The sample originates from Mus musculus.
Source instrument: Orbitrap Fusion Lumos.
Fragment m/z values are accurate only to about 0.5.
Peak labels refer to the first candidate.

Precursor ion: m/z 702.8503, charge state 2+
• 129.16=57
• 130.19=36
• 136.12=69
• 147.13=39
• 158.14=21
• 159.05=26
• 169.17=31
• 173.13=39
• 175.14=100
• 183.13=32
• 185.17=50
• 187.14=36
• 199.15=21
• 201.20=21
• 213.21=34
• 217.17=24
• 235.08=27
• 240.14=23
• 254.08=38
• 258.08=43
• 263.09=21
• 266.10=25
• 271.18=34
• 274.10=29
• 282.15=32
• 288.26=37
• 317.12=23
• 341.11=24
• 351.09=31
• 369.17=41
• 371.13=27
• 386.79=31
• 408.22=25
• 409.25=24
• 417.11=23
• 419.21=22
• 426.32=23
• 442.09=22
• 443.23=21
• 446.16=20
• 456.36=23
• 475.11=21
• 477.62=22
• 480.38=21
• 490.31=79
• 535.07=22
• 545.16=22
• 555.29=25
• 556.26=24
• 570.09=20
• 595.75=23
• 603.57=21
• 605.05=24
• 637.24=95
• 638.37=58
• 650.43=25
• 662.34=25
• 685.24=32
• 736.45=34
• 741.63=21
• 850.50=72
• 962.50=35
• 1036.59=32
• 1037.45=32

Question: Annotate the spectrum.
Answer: {"158.14": "y1-NH3", "169.17": "b2", "175.14": "y1", "254.08": "a3", "282.15": "b3", "288.26": "y2", "351.09": "b4-H2O", "369.17": "b4", "408.22": "b5-H2O", "419.21": "y3", "426.32": "b5", "490.31": "y4", "555.29": "b6", "637.24": "y5", "736.45": "y6", "850.50": "y7", "1036.59": "y9"}

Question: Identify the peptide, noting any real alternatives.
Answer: [Gln->pyro-Glu]-QGLSGENVFAMLR
Estimated confidence: confident, 99%

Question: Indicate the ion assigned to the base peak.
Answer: m/z 175.14 = y1; the last residue (R), charge 1+.

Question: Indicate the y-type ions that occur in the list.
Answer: y1, y2, y3, y4, y5, y6, y7 and y9.

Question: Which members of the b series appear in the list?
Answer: b2, b3, b4, b5 and b6.